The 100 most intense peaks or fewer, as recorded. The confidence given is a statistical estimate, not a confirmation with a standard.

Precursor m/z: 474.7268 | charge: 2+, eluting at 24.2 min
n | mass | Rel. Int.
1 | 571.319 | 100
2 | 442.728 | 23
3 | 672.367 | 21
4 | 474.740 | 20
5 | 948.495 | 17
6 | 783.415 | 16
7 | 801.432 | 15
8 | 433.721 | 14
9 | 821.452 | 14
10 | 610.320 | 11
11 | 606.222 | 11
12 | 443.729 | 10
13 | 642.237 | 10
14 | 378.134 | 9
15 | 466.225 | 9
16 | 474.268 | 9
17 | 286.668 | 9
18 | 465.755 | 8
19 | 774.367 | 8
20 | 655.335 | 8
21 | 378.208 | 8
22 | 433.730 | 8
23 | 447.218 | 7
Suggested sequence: M(ox)ETPTTPR 90%
Modified residues: oxidation on M1; Chemical formula: C38H65N11O15S; Share of listed intensity explained: 44%; Bond coverage: 2 of 7; Precursor neutral mass: 947.439 Da
Assigned peaks: y(5) 571.319; y(6) 672.367; b(3) 378.134; y(6)-NH3 655.335; precursor-CH4SO 2+ 442.728

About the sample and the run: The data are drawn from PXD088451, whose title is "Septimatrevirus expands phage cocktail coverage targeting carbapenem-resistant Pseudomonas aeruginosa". Peptides were produced with trypsin as the protease. Measurements were performed with timsTOF HT as the instrument.